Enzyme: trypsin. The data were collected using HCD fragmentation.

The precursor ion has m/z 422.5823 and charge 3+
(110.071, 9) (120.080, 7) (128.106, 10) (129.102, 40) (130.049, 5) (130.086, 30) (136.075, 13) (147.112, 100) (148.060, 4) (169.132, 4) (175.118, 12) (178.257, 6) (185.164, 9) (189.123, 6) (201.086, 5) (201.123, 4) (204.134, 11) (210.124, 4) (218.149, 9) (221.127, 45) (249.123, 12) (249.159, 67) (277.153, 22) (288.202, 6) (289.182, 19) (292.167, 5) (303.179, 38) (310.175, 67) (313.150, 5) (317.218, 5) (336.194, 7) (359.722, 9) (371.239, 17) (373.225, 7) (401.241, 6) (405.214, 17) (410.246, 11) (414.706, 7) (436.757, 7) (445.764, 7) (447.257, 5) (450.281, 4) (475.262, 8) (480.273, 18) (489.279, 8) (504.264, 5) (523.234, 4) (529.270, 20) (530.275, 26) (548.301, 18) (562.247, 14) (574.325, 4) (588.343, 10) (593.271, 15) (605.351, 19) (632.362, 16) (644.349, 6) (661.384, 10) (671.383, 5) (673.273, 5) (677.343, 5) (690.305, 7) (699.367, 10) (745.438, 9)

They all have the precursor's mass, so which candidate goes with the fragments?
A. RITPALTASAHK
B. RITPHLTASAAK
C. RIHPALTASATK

Which one? B, RITPHLTASAAK.

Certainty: confident
Interpreted peaks: 110.071 imm. H; 129.102 y1-H2O; 130.086 y1-NH3; 147.112 y1; 201.123 y2-NH3; 218.149 y2; 289.182 y3; 303.179 b5^2; 359.722 b6^2; 371.239 b3; 401.241 b7-H2O^2; 410.246 b7^2; 436.757 b8-H2O^2; 445.764 b8^2; 447.257 y5; 450.281 b4-H2O; 480.273 b9-H2O^2; 489.279 b9^2; 548.301 y6; 605.351 b5; 644.349 y7-NH3; 661.384 y7